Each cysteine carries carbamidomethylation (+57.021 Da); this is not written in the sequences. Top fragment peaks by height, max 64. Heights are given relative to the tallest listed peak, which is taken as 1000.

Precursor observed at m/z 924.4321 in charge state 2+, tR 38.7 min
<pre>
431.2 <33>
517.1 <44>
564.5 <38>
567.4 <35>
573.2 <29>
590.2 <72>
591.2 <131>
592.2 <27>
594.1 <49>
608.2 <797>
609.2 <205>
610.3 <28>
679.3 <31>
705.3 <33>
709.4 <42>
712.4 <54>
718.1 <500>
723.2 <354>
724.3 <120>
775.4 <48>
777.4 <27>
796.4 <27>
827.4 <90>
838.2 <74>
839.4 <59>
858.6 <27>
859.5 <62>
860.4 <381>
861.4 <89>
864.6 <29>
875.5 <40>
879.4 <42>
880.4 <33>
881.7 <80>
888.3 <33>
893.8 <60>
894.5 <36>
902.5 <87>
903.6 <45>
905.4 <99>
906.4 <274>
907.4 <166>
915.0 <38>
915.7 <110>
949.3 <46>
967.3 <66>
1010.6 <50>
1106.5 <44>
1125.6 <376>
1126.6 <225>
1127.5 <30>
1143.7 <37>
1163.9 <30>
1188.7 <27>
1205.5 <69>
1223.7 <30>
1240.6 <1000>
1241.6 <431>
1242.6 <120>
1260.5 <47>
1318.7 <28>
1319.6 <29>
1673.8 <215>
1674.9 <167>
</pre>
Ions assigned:
y4-NH3	431.2
y5-H2O	590.2
y5-NH3	591.2
y5-NH3 isotope	592.2
y5	608.2
y6-H2O	705.3
y12 2+	718.1
y6	723.2
y6 isotope	724.3
y13 2+	775.4
y7	838.2
b8-NH3	864.6
b8	881.7
precursor-H2O 2+	915.7
y8-H2O	949.3
y8	967.3
b9	1010.6
y9-NH3	1106.5
b10	1125.6
b10 isotope	1126.6
y10-NH3	1205.5
b11-NH3	1223.7
b11	1240.6
b11 isotope	1241.6
y11-NH3	1318.7
y11-NH3 isotope	1319.6
b15	1673.8
b15 isotope	1674.9
Proposed sequence: VAQDVIVREDDCGTDR
Est. probability: 0.99
Next best: none found
Elemental formula: C73H122N24O30S
Calculated mass: 1846.8479 Da
Intensity explained: 67%
Backbone bonds with an ion: 7 of 15
Source protein: DNA-directed RNA polymerase subunit beta' (rpoC, A0A7V9Z9X7)
Position in protein: 807-822
Taxon: Thermaerobacillus caldiproteolyticus
Observed mass: 1846.850 Da
Peptide ends: one end was not made by the enzyme
Order not shown by the fragments: V1-Q3, V5-R8, C12-D15

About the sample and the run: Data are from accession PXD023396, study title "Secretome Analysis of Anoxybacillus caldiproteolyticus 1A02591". Species sampled: Thermaerobacillus caldiproteolyticus. Cleaved with trypsin. Spectra from LTQ Orbitrap Elite, fragmentation method CID. The fragment scans are low resolution (about ±0.5 m/z).